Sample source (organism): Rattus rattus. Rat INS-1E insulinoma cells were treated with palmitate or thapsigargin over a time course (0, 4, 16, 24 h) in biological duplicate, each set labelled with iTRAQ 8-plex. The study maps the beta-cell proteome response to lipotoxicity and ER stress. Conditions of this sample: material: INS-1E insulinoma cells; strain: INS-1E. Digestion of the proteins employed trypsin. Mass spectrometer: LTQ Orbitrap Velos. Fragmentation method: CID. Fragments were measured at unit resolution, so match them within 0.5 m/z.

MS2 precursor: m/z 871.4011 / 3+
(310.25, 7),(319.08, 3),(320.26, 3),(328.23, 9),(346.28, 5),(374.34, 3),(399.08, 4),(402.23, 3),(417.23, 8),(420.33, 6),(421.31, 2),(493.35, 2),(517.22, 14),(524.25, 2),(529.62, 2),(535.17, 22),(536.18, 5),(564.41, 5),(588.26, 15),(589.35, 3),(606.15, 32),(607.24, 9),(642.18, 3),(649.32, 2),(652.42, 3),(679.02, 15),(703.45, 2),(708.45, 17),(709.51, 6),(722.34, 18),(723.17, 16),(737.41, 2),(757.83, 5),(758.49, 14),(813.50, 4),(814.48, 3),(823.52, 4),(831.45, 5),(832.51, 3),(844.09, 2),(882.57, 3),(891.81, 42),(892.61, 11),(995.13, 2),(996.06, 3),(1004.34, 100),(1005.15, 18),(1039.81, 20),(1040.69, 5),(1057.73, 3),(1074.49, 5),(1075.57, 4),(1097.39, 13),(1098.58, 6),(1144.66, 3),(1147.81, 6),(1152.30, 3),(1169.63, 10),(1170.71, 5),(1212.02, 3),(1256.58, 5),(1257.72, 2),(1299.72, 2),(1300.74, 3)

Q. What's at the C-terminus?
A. It is lysine (K).

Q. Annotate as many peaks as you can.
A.
m/z 708.45: y3
m/z 823.52: y4
m/z 1057.73: y6
m/z 1144.66: y7
m/z 679.02: y9++
m/z 722.34: y10++
m/z 757.83: y11++
m/z 891.81: y14++
m/z 1004.34: y16++
m/z 1039.81: y17++
m/z 1097.39: y18++
m/z 1147.81: y19++
m/z 319.08: b2
m/z 420.33: b3
m/z 535.17: b4
m/z 606.15: b5
m/z 703.45: b6
m/z 831.45: b7
m/z 1169.63: b11
m/z 1256.58: b12
m/z 402.23: b3-H2O
m/z 517.22: b4-H2O
m/z 588.26: b5-H2O
m/z 421.31: b3 M+1
m/z 536.18: b4 M+1
m/z 589.35: b5-H2O M+1
m/z 607.24: b5 M+1
m/z 709.51: y3 M+1
m/z 832.51: b7 M+1
m/z 1170.71: b11 M+1
m/z 1257.72: b12 M+1

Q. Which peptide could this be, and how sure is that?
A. [Acetyl]-M[Oxidation]ETDAPQPGLASPDSPHDPC[Carbamidomethyl]K[iTRAQ8plex]
Confidence: high
Also possible: none

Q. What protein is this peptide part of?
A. RNA-binding protein Musashi homolog 1 (Msi1, Q8K3P4, Rattus norvegicus), residues 1 to 21.

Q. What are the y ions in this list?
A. y3, y4, y6, y7, y9, y10, y11, y14, y16, y17, y18 and y19.

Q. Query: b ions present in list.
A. b2, b3, b4, b5, b6, b7, b11 and b12.

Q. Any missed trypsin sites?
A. Zero.